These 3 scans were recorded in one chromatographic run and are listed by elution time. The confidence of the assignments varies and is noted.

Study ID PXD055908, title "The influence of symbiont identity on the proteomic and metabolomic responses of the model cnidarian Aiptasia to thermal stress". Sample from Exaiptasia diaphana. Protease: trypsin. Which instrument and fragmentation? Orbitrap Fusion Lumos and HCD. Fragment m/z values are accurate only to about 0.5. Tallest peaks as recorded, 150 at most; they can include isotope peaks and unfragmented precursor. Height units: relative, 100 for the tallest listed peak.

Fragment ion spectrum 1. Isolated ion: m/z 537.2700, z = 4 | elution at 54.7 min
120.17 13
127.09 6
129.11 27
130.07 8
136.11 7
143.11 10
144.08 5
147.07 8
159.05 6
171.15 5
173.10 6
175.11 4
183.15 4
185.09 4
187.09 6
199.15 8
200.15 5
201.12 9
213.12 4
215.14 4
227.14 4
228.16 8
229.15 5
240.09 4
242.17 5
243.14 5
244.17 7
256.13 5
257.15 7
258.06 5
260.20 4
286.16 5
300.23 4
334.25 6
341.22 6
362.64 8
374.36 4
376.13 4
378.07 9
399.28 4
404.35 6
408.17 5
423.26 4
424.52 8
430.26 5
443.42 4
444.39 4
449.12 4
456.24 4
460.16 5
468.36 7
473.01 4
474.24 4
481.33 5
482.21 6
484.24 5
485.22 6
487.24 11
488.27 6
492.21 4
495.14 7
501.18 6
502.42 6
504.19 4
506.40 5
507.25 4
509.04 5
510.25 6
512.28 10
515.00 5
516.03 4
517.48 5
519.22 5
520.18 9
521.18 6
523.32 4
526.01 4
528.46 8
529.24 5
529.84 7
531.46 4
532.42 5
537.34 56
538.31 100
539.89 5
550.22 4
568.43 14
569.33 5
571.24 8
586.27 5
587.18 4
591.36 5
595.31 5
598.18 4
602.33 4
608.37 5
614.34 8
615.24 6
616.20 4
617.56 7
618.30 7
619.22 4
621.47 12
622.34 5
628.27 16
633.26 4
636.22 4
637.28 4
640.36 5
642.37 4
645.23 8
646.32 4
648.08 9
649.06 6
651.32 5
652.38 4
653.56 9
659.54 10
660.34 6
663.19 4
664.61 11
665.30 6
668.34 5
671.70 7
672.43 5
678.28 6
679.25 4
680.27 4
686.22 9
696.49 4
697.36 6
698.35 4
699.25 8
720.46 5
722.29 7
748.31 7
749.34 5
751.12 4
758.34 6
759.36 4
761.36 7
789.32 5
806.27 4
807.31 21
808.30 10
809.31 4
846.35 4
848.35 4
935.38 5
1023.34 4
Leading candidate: KKLSGMMADSC[+57.0215]TITYPSVR with an M+1 precursor (confidence 50%); or something else (confidence 50%)
Peak annotations:
- 129.11: b2++
- 136.11: imm(Y)
- 175.11: y1
- 424.52: b8++
- 621.47: y5
- 622.34: y5 13C
- 645.23: b6
- 722.29: y6
- 751.12: y13++

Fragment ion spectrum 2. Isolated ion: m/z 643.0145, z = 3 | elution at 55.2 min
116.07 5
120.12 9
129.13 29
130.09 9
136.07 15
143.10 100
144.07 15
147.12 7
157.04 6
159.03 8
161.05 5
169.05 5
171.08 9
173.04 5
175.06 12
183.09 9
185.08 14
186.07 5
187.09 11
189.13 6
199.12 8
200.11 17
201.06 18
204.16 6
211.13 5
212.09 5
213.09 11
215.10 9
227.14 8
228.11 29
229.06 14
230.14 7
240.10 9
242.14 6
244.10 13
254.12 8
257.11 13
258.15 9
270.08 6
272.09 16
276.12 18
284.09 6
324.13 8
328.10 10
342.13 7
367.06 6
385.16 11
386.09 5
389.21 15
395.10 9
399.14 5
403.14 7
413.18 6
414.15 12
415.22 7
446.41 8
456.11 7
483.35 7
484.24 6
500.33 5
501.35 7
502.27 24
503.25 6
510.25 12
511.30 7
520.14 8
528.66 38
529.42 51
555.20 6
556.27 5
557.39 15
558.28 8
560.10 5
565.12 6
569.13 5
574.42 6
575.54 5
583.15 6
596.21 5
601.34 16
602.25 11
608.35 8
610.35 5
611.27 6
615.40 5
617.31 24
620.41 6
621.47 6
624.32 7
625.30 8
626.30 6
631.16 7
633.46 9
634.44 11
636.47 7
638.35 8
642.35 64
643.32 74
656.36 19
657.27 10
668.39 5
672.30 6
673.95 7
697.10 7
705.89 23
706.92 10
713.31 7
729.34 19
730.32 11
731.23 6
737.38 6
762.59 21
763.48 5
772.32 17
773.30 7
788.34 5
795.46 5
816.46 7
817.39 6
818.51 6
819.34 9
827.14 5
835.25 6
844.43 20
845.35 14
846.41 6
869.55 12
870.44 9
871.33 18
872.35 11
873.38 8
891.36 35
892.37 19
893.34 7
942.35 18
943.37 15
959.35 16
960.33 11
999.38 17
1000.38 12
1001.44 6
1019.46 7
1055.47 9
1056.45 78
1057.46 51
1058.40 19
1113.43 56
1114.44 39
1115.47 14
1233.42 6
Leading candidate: STTLIVYEKPSFTNTPK with an M+1 precursor (confidence 99%)
Peak annotations:
- 120.12: imm(F)
- 129.13: y1-H2O
- 136.07: imm(Y)
- 147.12: y1
- 161.05: a2
- 171.08: b2-H2O
- 189.13: b2
- 244.10: y2
- 272.09: b3-H2O
- 385.16: b4-H2O
- 403.14: b4
- 446.41: y8++
- 510.25: y9++
- 615.40: b6
- 656.36: y11++
- 705.89: y12++
- 762.59: y13++
- 819.34: y14++
- 869.55: y15++
- 891.36: y8
- 892.37: y8 13C
- 1019.46: y9

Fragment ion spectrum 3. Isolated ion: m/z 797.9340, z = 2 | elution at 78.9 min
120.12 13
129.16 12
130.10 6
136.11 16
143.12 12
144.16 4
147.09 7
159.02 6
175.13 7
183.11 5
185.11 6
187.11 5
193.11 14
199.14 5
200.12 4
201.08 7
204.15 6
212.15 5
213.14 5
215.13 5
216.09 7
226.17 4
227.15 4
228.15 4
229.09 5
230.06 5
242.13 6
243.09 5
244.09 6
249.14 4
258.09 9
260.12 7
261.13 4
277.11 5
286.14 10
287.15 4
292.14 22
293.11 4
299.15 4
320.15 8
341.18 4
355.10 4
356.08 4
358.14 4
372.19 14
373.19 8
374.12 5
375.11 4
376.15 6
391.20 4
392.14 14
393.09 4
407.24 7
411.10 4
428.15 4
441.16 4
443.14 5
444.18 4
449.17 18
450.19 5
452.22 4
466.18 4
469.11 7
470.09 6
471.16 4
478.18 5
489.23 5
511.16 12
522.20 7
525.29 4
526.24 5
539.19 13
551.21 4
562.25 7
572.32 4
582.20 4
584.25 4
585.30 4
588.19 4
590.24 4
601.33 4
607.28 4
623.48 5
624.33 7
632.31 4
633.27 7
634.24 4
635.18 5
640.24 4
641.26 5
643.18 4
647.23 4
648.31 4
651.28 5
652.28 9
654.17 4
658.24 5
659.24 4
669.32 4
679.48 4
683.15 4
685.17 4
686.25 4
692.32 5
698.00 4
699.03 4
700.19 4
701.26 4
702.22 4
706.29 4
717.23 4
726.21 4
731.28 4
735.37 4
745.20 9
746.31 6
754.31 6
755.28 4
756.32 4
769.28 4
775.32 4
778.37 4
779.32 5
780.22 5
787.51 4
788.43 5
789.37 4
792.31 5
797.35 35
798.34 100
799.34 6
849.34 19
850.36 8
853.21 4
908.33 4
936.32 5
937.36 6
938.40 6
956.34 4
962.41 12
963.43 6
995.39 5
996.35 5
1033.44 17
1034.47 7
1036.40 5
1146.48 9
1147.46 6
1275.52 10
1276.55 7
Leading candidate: [+57.0215]-YVEIAIGNVIQYR (confidence 70%); or something else (confidence 30%)
Peak annotations:
- 136.11: imm(Y)
- 175.13: y1
- 193.11: a1
- 292.14: a2
- 320.15: b2 or y2-H2O
- 449.17: b3
- 450.19: b3 13C
- 466.18: y3
- 562.25: b4
- 633.27: b5
- 634.24: b5 13C
- 792.31: y6
- 849.34: y7
- 850.36: y7 13C
- 962.41: y8
- 963.43: y8 13C
- 1033.44: y9
- 1034.47: y9 13C
- 1146.48: y10
- 1147.46: y10 13C
- 1275.52: y11
- 1276.55: y11 13C